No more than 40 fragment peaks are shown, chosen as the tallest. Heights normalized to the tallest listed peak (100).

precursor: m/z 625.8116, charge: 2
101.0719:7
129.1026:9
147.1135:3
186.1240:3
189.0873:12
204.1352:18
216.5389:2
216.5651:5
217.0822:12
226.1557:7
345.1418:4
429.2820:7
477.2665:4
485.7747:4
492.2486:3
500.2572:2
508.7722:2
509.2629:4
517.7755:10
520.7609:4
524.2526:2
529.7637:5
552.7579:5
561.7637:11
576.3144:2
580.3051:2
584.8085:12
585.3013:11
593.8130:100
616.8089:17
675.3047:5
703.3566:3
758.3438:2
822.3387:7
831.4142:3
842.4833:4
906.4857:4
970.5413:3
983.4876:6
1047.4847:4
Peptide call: SEQSSRM[+15.9949]PKGK, 99%
Modified residues: oxidation on M7
Monoisotopic mass: 1249.6085 Da
Error: +0.1 ppm
Intensity explained: 77%
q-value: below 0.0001
Protein's organism: Mus musculus
Precursor neutral mass: 1249.609 Da
Ion assignments:
| m/z | ion |
|---|---|
| 147.1135 | y1 |
| 204.1352 | y2 |
| 429.2820 | y4 |
| 576.3144 | y5 |
| 906.4857 | y8 |
| 517.7755 | y9(2+) |
| 217.0822 | b2 |
| 345.1418 | b3 |
| 675.3047 | b6 |
| 822.3387 | b7 |
| 1047.4847 | b9 |
| 524.2526 | b9(2+) |
| 552.7579 | b10(2+) |
| 129.1026 | y1-H2O |
| 186.1240 | y2-H2O |
| 842.4833 | y8-CH4SO |
| 970.5413 | y9-CH4SO |
| 485.7747 | y9-CH4SO(2+) |
| 508.7722 | y9-H2O(2+) |
| 509.2629 | y9-NH3(2+) |
| 758.3438 | b7-CH4SO |
| 983.4876 | b9-CH4SO |
| 189.0873 | a2 |
| 593.8130 | prec-CH4SO(2+) |
| 616.8089 | prec-H2O(2+) |
| 101.0719 | imm Q |

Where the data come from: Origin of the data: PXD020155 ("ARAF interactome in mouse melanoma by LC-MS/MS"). Sample organism: Mus musculus. Recorded for this sample: strain: NRAS-mutated mouse melanoma cells; material: cultured melanoma cells; medium: HAM F-12 with 10% fetal bovine serum; extract: anti-ARAF immunoprecipitation, on-bead tryptic digest. For digestion, trypsin was used. MS/MS on Q Exactive HF-X, fragmentation by HCD.